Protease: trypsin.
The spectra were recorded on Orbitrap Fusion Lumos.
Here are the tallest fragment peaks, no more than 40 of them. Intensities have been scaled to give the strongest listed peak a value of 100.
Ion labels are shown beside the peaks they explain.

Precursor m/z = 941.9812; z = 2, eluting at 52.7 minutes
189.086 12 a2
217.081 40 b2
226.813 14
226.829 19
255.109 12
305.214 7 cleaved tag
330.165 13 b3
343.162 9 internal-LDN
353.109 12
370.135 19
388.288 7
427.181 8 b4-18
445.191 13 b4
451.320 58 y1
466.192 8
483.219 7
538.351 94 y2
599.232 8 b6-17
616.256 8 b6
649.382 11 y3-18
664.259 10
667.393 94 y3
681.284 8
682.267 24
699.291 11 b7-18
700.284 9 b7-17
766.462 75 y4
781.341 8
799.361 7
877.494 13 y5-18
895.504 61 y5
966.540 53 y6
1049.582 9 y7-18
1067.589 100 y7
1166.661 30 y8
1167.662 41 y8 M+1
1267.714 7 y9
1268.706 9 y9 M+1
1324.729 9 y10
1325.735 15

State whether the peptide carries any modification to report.
Yes. Present: a TMTpro tag on K15.

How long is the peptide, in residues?
Its length is 15 residues.

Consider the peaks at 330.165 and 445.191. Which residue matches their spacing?
Difference 115.026, in line with aspartate (D) (residue mass 115.027).

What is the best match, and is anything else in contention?
SELDNGTVTAEVESK[TMTpro]
Confidence in the match: 99%
Other contenders: none close

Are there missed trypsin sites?
It has none.

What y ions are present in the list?
y1, y2, y3, y4, y5, y6, y7, y8, y9 and y10.